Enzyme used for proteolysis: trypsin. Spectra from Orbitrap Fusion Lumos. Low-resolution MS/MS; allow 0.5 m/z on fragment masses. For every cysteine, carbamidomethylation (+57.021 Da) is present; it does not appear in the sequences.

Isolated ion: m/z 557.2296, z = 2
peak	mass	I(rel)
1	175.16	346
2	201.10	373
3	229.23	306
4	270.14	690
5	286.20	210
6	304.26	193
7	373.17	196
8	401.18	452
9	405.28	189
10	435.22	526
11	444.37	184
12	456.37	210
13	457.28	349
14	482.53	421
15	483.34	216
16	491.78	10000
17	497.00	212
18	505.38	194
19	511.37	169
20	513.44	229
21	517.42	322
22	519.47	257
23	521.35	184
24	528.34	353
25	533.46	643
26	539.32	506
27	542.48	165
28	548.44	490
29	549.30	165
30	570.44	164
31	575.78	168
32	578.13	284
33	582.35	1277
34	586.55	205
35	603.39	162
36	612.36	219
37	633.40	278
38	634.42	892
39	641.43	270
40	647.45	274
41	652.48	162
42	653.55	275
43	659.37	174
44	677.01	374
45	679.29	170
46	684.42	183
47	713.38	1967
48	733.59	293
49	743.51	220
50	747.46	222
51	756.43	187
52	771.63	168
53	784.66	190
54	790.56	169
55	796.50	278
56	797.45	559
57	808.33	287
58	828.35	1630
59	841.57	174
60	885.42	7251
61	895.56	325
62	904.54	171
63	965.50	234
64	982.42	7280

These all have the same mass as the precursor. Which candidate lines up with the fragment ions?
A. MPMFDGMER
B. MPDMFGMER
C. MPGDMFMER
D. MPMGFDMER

C.

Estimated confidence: firm
Annotated peaks:
- 175.16: y1
- 435.22: y3
- 582.35: y4
- 713.38: y5
- 828.35: y6
- 885.42: y7
- 982.42: y8
- 491.78: y8++
- 229.23: b2
- 401.18: b4
- 679.29: b6
- 965.50: y8-NH3
- 201.10: a2
- 548.44: prec-H2O++